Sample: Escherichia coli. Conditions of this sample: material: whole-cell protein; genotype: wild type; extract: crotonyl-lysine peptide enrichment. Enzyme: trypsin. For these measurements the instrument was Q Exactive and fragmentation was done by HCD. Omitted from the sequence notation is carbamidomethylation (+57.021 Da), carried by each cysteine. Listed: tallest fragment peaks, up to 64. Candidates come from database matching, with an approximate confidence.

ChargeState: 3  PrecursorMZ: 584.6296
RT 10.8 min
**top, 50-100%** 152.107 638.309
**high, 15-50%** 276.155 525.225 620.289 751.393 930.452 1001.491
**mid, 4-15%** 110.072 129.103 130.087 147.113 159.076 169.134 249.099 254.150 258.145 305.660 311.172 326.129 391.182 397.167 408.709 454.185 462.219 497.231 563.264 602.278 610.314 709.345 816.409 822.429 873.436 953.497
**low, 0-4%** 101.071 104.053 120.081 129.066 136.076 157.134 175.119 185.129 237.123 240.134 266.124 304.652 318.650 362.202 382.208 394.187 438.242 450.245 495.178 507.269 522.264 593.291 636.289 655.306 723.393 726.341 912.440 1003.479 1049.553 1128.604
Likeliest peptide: MGHAGAIIAGGK(+68.03)GTADEK
Estimated probability: 0.99
Runners-up: none
Elemental formula: C74H122N22O25S; Monoisotopic mass: 1750.8672 Da; Mass error: -0.1 ppm; Intensity explained: 68%; Bond coverage: 15 of 17; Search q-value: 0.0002; Protein: Succinate--CoA ligase [ADP-forming] subunit alpha (sucD, P0AGF1); Protein positions: 245-262; Protein's organism: Escherichia coli
Peaks accounted for: internal AG-CO 101.071 | Imm-M 104.053 | Imm-H 110.072 | internal AG 129.066 | y1-H2O 129.103 | y1-NH3 130.087 | y1 147.113 | internal AI-CO 157.134 | internal GT 159.076 | internal AI 185.129 | internal GK(+68.03) 254.150 | y2-H2O 258.145 | internal GHA 266.124 | y2 276.155 | internal GGK(+68.03) 311.172 | b3 326.129 | internal AGGK(+68.03) 382.208 | y3 391.182 | b4 397.167 | y7²⁺ 408.709 | b5 454.185 | y4 462.219 | a6 497.231 | b6 525.225 | y5 563.264 | y6-H2O 602.278 | a7 610.314 | y6 620.289 | b7 638.309 | a8 723.393 | b8 751.393 | y7 816.409 | b9 822.429 | y8 873.436 | y9-H2O 912.440 | y9 930.452 | y10 1001.491